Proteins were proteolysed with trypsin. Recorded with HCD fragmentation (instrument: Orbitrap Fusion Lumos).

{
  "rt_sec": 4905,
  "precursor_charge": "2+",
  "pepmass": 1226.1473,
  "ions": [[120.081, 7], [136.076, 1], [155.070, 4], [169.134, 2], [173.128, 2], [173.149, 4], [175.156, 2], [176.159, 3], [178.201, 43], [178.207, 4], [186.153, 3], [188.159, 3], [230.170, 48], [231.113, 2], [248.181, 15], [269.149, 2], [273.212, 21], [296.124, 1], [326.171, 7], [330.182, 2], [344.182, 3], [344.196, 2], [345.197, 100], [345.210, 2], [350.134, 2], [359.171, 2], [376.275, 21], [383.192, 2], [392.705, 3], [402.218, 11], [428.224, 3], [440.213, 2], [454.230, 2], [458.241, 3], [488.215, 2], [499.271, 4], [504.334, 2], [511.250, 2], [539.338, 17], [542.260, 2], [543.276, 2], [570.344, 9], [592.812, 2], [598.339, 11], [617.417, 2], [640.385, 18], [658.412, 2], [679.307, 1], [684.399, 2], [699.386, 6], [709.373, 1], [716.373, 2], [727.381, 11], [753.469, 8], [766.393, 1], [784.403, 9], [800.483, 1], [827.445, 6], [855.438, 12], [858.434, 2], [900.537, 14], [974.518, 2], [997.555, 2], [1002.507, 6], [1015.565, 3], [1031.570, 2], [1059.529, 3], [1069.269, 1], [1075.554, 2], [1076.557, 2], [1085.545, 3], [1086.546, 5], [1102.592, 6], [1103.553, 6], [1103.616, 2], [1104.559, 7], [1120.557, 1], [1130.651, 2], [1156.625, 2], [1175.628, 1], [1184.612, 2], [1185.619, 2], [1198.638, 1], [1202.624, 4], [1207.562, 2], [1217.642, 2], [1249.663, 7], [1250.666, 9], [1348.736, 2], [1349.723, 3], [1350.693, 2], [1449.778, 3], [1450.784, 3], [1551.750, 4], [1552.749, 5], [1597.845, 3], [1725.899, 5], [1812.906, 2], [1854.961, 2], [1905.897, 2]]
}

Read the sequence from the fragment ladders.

Since the precursor at m/z 1226.1473 has charge 2+, its neutral mass is 2450.280 Da.

y series (read from the C-terminus; start 19.018, water plus a proton):
y1 376.275: +357.257 = K(+229.16)
y2 539.338: +163.063 = Y
y3 640.385: +101.047 = T
y4 753.469: +113.084 = L/I
y5 900.537: +147.068 = F
y6 1015.565: +115.028 = D
y7 1102.592: +87.027 = S
y8 1249.663: +147.071 = F
y9 1348.736: +99.073 = V
y10 1449.778: +101.042 = T
Intact peptide (MH+) less the final y ion: 1001.51 = a gap, left open

With a proton (1.007) as the starting point, the b ladder from the N-terminus reads:
b1 345.197: +344.190 = possibly D, after taking off the terminal +229.16
b2 402.218: +57.021 = G
b3 499.271: +97.053 = P
b4 598.339: +99.068 = V
b5 727.381: +129.042 = E
b6 784.403: +57.022 = G
b7 855.438: +71.035 = A
b8 1002.507: +147.069 = F
b9 1103.553: +101.046 = T
b10 1202.624: +99.071 = V
b 1551.750: +349.126 = a gap that fits W + Y (order open)

These singly charged ions give only part of the sequence: [344.190 Da]GPVEGAFTVFSDFLTYK[TMT6plex]. Leu and Ile weigh the same, so both are written L.

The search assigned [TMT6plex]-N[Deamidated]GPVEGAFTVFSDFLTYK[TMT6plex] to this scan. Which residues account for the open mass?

The gap of 344.190 is [TMT6plex]-N[Deamidated], calculated 344.190.
Its calculated mass is 2450.278 Da, and the precursor gives 2450.280.

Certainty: high
Labelled peaks:
345.197 → b1
230.170 → intact tag
376.275 → y1
640.385 → y3
539.338 → y2
900.537 → y5
855.438 → b7
727.381 → b5
598.339 → b4
402.218 → b2
784.403 → b6
1250.666 → y8 isotope
570.344 → a4
753.469 → y4
120.081 → imm(F)
1249.663 → y8
1104.559 → b9 isotope
326.171 → int(PVE)
1002.507 → b8
1102.592 → y7
827.445 → a7
699.386 → a5
1103.553 → b9
1552.749 → b13 isotope
1086.546 → b9-H2O isotope
1551.750 → b13
1202.624 → b10
499.271 → b3
1085.545 → b9-H2O
1450.784 → y10 isotope
1015.565 → y6
1449.778 → y10
1185.619 → b10-H2O isotope
974.518 → a8
1348.736 → y9
1076.557 → a9 isotope
1075.554 → a9
350.134 → int(FSD)
1184.612 → b10-H2O
383.192 → int(GPVE)
997.555 → y6-H2O
454.230 → int(PVEGA)
136.076 → imm(Y)
709.373 → b5-H2O
766.393 → b6-H2O